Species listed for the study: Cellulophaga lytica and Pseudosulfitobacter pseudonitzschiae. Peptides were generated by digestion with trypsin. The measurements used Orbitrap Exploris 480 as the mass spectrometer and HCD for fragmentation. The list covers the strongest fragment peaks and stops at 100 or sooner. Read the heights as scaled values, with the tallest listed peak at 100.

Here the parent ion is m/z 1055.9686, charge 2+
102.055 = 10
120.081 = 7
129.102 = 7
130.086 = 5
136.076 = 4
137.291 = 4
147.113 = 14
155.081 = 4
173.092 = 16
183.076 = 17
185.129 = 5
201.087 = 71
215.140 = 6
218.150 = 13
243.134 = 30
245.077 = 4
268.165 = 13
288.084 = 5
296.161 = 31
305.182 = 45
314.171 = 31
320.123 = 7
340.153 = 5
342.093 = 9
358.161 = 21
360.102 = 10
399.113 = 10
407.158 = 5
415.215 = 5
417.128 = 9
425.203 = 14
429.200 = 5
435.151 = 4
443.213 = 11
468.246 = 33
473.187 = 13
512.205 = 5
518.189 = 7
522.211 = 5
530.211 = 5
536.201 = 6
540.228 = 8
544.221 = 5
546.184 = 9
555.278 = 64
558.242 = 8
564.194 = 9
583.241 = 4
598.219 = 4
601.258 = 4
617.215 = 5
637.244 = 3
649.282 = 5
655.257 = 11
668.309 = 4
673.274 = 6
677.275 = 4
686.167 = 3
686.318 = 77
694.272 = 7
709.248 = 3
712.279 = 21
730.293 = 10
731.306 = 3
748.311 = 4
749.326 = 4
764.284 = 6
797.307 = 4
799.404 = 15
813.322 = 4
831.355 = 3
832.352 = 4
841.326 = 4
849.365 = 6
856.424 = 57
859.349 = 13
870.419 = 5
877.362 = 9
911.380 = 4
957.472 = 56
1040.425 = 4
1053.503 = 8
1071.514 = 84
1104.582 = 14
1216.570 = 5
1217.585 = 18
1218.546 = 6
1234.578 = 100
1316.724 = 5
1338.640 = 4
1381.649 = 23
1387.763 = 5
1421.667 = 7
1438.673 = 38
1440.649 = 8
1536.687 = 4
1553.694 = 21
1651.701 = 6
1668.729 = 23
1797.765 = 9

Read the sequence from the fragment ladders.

Precursor: m/z 1055.9686; charge: 2+; neutral mass: 2109.923 Da.

y series from the C-terminal end, starting value H2O + H+ (19.018):
y1 147.113: +128.095 = K
y2 218.150: +71.037 = A
y3 305.182: +87.032 = S
y4 468.246: +163.064 = Y
y5 555.278: +87.032 = S
y6 686.318: +131.040 = M
y7 799.404: +113.086 = L/I
y8 856.424: +57.020 = G
y9 957.472: +101.048 = T
y10 1071.514: +114.042 = N
y11 1234.578: +163.064 = Y
y12 1381.649: +147.071 = F
y13 1438.673: +57.024 = G
y14 1553.694: +115.021 = D
y15 1668.729: +115.035 = D
y16 1797.765: +129.036 = E
Going from the last y ion to the whole peptide (MH+): 313.16 = a gap of unknown composition

Take a proton (1.007) as the start and read the b series from the N-terminus:
b2 201.087: +200.080 = a gap that fits A + E, or C + P (order open)
b3 314.171: +113.084 = L/I
b4 443.213: +129.042 = E
b5 558.242: +115.029 = D
b6 673.274: +115.032 = D
b7 730.293: +57.019 = G
b8 877.362: +147.069 = F
b9 1040.425: +163.063 = Y

Together the steps give {200.080}LEDDGFYNTGLMSYSAK, with each open stretch written as its mass. Leu and Ile weigh the same, so both are written L.

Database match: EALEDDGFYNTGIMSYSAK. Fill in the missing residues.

200.080 = EA (calculated 200.080)
The whole peptide comes to 2109.920 Da, against 2109.923 measured.

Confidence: very strong
Peak annotations: 102.055 [a1], 120.081 [imm(F)], 129.102 [y1-H2O], 130.086 [y1-NH3], 136.076 [imm(Y)], 147.113 [y1], 173.092 [a2], 183.076 [b2-H2O], 185.129 [int. AL], 201.087 [b2], 215.140 [int. LE-CO], 218.150 [y2], 243.134 [int. LE], 245.077 [int. ED], 288.084 [int. DDG], 296.161 [b3-H2O], 305.182 [y3], 314.171 [b3], 320.123 [int. DGF], 340.153 [int. LED-H2O], 342.093 [int. EDD-H2O], 358.161 [int. LED], 360.102 [int. EDD], 417.128 [int. EDDG], 425.203 [b4-H2O], 429.200 [int. ALED], 435.151 [int. DDGF], 443.213 [b4], 468.246 [y4], 473.187 [int. LEDD], 540.228 [b5-H2O], 555.278 [y5], 558.242 [b5], 655.257 [b6-H2O], 668.309 [y6-H2O], 673.274 [b6], 686.318 [y6], 712.279 [b7-H2O], 730.293 [b7], 799.404 [y7], 849.365 [a8], 856.424 [y8], 859.349 [b8-H2O], 877.362 [b8], 957.472 [y9], 1040.425 [b9], 1053.503 [y10-H2O], 1071.514 [y10], 1216.570 [y11-H2O], 1234.578 [y11], 1381.649 [y12], 1438.673 [y13], 1553.694 [y14], 1651.701 [y15-NH3], 1668.729 [y15], 1797.765 [y16]